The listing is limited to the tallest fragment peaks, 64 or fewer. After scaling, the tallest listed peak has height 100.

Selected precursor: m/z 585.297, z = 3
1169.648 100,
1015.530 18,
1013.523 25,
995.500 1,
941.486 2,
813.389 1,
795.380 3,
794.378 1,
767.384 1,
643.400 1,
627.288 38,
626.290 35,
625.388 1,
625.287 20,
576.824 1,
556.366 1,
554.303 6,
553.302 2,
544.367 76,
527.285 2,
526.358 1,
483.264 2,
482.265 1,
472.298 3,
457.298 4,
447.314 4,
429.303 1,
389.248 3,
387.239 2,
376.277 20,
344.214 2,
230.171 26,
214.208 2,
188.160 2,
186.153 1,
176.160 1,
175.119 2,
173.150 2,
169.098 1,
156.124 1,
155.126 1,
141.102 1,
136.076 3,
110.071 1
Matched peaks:
| m/z | ion |
|---|---|
| 175.119 | y1 |
| 344.214 | b1 |
| 457.298 | b2 |
| 556.366 | b3 |
| 643.400 | b4 |
| 625.388 | b4-H2O |
| 429.303 | a2 |
| 136.076 | imm. Y |
| 230.171 | cleaved tag |
Match: (tmt)-NLVSPAYC(cam)TQESR 90%
Chemical formula: C71[13C]4H121N20[15N]O25S | Calculated mass: 1752.8668 Da | Matched intensity: 10% | From protein: Gamma-taxilin (TXLNG, Q9NUQ3) | Taxon: Homo sapiens | Residues the ladder does not order: P5-S12

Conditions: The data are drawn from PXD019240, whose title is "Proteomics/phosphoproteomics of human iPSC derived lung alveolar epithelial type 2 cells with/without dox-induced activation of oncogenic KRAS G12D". The sample originates from Homo sapiens. Sample conditions: strain: iPSC line with NKX2-1 GFP and SFTPC tdTomato reporters; material: iPSC-derived alveolar epithelial type 2 cells; genotype: doxycycline-inducible KRAS G12D in AAVS1; extract: whole proteome; tmt mix: doxycycline vs vehicle. Enzymatic digestion was performed using trypsin. MS instrument: Q Exactive HF-X. Note that fragments of known charge are reported as if singly charged.